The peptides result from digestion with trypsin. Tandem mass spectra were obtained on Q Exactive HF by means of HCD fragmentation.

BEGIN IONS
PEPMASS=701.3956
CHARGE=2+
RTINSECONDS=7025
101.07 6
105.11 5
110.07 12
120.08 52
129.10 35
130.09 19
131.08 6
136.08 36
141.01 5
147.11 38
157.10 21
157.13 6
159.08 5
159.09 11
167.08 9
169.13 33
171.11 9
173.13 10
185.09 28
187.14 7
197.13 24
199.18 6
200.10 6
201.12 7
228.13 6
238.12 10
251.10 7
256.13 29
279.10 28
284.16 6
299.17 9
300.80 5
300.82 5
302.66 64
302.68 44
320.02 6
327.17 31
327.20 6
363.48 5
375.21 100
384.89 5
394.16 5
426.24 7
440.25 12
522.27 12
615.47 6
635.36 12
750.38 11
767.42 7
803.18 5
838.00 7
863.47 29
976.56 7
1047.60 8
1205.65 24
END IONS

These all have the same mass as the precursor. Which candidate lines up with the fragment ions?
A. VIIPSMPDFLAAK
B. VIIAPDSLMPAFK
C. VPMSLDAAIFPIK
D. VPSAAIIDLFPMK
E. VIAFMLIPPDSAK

Candidate D, VPSAAIIDLFPMK. Totals of matched b and y ions: 1 for A, 1 for B, 3 for C, 13 for D and 1 for E.

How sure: 99%
What each peak is: 375.21 [y3] | 120.08 [imm(F)] | 147.11 [y1] | 129.10 [y1-18] | 169.13 [a2] | 327.17 [internal PSAA] | 256.13 [internal PSA] | 863.47 [y7] | 185.09 [internal PS] | 197.13 [b2] | 1205.65 [y11] | 157.10 [internal PS-28] | 130.09 [y1-17] | 440.25 [internal PSAAI] | 635.36 [y5] | 522.27 [y4] | 750.38 [y6] | 238.12 [internal PSA-18] | 167.08 [internal PS-18] | 1047.60 [y9] | 767.42 [b8] | 426.24 [b5] | 976.56 [y8] | 284.16 [b3] | 131.08 [internal SA-28] | 159.08 [internal SA]